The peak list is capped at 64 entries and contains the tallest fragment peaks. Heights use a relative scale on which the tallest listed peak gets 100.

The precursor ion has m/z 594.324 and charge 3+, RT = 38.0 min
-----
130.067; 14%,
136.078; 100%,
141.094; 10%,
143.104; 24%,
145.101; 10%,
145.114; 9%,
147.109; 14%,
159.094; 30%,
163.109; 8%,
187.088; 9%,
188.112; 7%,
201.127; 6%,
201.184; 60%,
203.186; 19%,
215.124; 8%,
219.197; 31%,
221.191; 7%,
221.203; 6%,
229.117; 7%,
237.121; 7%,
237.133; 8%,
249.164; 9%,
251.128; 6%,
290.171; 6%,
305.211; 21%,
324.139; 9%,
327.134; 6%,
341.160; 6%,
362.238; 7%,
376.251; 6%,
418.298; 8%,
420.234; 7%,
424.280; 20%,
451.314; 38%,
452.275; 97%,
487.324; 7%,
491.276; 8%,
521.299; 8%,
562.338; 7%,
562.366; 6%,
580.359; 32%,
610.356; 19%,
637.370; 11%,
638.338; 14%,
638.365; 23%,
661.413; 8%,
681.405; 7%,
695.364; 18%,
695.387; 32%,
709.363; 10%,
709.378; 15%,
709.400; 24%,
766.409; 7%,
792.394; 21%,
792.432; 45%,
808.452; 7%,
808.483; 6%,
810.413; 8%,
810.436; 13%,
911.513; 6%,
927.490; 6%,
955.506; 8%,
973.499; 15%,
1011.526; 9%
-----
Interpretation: [+304.2054]-FWATYIDEK[+304.2054] 0.99
Chemical formula: C71[13C]14H125N17[15N]2O22 | Calculated mass: 1779.9657 Da | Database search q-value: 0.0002 | Protein: glutathione transferase (Ahy_B03g062659, A0A444ZV31)
Fragment matches:
-----
130.067; 14% <unknown>,
136.078; 100% <imm(Y)>,
141.094; 10% <unknown>,
143.104; 24% <unknown>,
145.101; 10% <unknown>,
145.114; 9% <unknown>,
147.109; 14% <unknown>,
159.094; 30% <imm(W)>,
163.109; 8% <unknown>,
187.088; 9% <unknown>,
188.112; 7% <unknown>,
201.127; 6% <unknown>,
201.184; 60% <unknown>,
203.186; 19% <unknown>,
215.124; 8% <unknown>,
219.197; 31% <unknown>,
221.191; 7% <unknown>,
221.203; 6% <unknown>,
229.117; 7% <internal ID>,
237.121; 7% <unknown>,
237.133; 8% <unknown>,
249.164; 9% <unknown>,
251.128; 6% <unknown>,
290.171; 6% <unknown>,
305.211; 21% <cleaved tag>,
324.139; 9% <unknown>,
327.134; 6% <unknown>,
341.160; 6% <unknown>,
362.238; 7% <unknown>,
376.251; 6% <unknown>,
418.298; 8% <unknown>,
420.234; 7% <unknown>,
424.280; 20% <a1>,
451.314; 38% <y1>,
452.275; 97% <b1>,
487.324; 7% <unknown>,
491.276; 8% <unknown>,
521.299; 8% <unknown>,
562.338; 7% <unknown>,
562.366; 6% <unknown>,
580.359; 32% <y2>,
610.356; 19% <a2>,
637.370; 11% <unknown>,
638.338; 14% <unknown>,
638.365; 23% <b2>,
661.413; 8% <unknown>,
681.405; 7% <a3>,
695.364; 18% <unknown>,
695.387; 32% <y3>,
709.363; 10% <unknown>,
709.378; 15% <unknown>,
709.400; 24% <b3>,
766.409; 7% <unknown>,
792.394; 21% <unknown>,
792.432; 45% <b4-H2O>,
808.452; 7% <unknown>,
808.483; 6% <y4>,
810.413; 8% <unknown>,
810.436; 13% <b4>,
911.513; 6% <unknown>,
927.490; 6% <unknown>,
955.506; 8% <b5-H2O>,
973.499; 15% <b5>,
1011.526; 9% <unknown>
-----

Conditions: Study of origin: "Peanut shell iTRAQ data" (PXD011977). Sample origin: Arachis hypogaea. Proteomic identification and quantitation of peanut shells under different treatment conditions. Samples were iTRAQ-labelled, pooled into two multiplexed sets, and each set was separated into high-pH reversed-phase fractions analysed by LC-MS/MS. Experimental condition: run type: fraction series; material: shell; extract: high-pH reversed-phase peptide fraction; itraq channels: mixed treatment conditions. The protein sample was treated with trypsin for digestion. Instrument used: TripleTOF 5600.